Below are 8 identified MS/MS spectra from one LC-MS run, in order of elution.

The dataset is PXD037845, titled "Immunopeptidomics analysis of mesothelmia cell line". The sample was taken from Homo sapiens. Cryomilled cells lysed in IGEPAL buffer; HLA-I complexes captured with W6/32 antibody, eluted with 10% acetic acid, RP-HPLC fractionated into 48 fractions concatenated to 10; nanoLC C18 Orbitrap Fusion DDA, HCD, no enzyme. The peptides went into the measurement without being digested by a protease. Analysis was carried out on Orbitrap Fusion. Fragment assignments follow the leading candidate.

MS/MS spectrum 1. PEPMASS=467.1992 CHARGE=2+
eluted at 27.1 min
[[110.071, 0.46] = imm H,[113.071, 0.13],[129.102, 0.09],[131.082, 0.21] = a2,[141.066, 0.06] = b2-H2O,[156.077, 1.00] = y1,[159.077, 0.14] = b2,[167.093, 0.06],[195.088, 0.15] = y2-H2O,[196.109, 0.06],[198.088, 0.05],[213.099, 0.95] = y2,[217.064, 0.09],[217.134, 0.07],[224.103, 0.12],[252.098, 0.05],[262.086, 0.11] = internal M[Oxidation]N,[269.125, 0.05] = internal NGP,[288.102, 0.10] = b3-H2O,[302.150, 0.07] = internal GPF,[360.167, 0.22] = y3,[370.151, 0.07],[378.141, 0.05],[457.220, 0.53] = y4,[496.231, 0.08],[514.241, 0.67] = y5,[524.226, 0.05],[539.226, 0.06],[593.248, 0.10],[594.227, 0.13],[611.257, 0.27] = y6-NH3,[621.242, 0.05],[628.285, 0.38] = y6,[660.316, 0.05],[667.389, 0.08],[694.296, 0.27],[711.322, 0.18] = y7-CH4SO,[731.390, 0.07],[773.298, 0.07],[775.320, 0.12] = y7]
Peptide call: GTM[Oxidation]NGPFGH
Confidence in the match: confident, 99%
Other contenders: none close
Modified residues: oxidation on M3
Precursor mass error: +3.0 ppm
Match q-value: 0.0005

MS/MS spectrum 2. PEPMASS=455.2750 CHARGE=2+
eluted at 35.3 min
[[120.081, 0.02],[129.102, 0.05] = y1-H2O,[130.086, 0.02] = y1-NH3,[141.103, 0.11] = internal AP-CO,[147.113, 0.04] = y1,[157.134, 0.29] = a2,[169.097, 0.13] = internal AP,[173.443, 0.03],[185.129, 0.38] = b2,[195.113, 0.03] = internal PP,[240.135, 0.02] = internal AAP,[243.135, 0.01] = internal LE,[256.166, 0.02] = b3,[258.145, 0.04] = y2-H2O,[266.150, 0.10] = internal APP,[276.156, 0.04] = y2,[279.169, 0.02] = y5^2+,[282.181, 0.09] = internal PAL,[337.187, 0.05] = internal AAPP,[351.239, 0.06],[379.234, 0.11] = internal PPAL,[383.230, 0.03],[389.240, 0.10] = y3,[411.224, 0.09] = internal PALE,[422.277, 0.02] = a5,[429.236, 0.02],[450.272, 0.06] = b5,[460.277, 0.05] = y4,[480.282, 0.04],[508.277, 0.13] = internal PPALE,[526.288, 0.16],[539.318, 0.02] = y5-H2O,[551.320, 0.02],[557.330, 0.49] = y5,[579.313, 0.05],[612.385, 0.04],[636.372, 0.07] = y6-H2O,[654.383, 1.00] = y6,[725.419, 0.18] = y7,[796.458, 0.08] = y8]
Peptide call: LAAPPALEK
Confidence in the match: confident, 99%
Other contenders: none close
Modified residues: none
Precursor mass error: +2.6 ppm
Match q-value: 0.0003

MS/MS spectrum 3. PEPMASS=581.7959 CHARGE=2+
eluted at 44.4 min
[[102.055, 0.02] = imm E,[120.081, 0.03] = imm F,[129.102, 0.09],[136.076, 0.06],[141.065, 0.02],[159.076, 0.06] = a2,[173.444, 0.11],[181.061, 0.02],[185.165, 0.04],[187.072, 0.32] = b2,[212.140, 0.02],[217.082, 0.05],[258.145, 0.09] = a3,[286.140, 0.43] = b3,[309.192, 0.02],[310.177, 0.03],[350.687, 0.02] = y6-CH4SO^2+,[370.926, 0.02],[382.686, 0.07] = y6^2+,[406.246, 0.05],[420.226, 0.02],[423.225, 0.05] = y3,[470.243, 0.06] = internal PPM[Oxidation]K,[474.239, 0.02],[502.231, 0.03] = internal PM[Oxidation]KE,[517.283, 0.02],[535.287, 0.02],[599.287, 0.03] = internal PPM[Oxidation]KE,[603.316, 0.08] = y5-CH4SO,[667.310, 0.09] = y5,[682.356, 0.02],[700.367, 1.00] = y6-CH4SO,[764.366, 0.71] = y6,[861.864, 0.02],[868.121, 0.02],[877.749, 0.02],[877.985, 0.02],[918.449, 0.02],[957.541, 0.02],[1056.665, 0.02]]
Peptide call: GEVIPPM[Oxidation]KEF
Confidence in the match: confident, 99%
Other contenders: none close
Modified residues: oxidation on M7
Precursor mass error: +2.8 ppm
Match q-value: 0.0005

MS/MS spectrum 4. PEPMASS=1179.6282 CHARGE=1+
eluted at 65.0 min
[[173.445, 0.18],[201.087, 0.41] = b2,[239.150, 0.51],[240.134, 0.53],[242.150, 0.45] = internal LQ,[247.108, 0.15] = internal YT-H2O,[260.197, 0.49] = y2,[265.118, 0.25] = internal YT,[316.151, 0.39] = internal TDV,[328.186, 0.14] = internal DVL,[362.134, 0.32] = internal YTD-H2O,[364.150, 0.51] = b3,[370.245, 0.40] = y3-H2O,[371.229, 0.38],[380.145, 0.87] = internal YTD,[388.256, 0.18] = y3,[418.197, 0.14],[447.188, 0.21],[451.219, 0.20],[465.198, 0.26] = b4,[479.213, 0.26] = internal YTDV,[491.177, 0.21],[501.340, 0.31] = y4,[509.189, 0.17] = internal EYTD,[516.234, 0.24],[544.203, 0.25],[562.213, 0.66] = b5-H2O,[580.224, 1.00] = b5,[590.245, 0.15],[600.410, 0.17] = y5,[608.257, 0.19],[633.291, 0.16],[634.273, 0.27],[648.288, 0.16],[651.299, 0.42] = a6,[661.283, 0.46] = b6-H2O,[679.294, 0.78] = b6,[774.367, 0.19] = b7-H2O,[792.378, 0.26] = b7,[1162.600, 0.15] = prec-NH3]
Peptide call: AEYTDVLQKI
Confidence in the match: confident, 99%
Other contenders: none close
Modified residues: none
Precursor mass error: +2.2 ppm
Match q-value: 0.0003

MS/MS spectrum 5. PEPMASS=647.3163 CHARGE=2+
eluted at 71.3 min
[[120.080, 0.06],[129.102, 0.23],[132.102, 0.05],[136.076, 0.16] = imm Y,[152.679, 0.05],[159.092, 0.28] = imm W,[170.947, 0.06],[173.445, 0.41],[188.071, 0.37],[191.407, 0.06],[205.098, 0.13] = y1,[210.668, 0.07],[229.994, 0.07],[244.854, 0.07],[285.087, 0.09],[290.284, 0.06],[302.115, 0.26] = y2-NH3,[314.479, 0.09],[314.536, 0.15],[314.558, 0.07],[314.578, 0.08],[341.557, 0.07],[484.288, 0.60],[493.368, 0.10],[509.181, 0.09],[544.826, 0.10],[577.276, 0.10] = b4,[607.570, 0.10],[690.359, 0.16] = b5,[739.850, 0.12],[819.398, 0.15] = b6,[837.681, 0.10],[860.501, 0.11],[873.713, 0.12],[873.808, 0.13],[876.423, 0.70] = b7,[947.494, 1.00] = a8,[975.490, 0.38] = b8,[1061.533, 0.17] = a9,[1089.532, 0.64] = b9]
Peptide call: REYQLEGVNW
Confidence in the match: confident, 99%
Other contenders: none close
Modified residues: none
Precursor mass error: +2.4 ppm
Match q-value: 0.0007

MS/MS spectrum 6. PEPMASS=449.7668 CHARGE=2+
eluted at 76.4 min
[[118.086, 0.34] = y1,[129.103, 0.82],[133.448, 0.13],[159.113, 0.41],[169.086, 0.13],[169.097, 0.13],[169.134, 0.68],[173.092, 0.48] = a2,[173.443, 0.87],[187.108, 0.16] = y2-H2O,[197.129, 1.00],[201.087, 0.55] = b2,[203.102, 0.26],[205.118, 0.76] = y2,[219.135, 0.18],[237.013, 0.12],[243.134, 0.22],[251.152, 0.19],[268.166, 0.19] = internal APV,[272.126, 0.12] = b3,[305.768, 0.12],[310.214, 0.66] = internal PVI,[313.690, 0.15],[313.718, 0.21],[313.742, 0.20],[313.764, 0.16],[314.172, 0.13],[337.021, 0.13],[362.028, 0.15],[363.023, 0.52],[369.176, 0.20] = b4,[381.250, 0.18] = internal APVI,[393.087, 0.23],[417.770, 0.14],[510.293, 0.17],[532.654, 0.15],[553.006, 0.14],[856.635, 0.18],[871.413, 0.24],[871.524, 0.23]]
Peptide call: AEAPVILSV
Confidence in the match: confident, 98%
Other contenders: none close
Modified residues: none
Precursor mass error: +2.1 ppm
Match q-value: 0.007

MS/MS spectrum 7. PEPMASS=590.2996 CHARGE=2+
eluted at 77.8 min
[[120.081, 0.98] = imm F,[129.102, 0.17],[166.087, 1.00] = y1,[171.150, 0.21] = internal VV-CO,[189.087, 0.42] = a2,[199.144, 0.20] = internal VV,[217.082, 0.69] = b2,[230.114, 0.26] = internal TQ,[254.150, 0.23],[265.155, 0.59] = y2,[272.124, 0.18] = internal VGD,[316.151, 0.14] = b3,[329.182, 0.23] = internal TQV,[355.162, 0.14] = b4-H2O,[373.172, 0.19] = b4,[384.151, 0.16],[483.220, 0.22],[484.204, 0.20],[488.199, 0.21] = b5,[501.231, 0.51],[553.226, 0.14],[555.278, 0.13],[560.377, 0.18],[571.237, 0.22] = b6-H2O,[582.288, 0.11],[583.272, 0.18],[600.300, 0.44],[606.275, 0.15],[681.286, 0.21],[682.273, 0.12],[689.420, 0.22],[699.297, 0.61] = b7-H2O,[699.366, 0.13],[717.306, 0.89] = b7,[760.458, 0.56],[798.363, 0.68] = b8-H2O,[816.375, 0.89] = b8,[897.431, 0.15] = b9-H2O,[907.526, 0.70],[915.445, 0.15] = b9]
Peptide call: SEVGDTQVVVF
Confidence in the match: confident, 99%
Other contenders: none close
Modified residues: none
Precursor mass error: +2.3 ppm
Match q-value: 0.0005

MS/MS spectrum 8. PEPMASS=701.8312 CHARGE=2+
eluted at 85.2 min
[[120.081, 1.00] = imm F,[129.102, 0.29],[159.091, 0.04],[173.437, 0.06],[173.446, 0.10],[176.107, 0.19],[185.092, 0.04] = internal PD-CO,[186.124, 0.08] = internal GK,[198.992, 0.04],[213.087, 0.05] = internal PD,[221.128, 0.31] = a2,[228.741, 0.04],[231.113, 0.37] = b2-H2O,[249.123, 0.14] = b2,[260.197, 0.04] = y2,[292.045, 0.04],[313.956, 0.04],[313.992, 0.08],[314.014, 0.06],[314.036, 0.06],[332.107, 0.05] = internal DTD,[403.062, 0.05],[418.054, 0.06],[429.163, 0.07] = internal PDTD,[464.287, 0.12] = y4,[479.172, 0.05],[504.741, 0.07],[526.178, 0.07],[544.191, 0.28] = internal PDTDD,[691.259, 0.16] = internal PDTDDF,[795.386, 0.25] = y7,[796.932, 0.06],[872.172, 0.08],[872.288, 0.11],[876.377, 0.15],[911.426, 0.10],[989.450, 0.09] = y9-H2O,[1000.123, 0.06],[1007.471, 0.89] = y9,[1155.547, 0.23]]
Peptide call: FTFPDTDDFGKL
Confidence in the match: probable, 90%
Other contenders: none close
Modified residues: none
Precursor mass error: +1.9 ppm
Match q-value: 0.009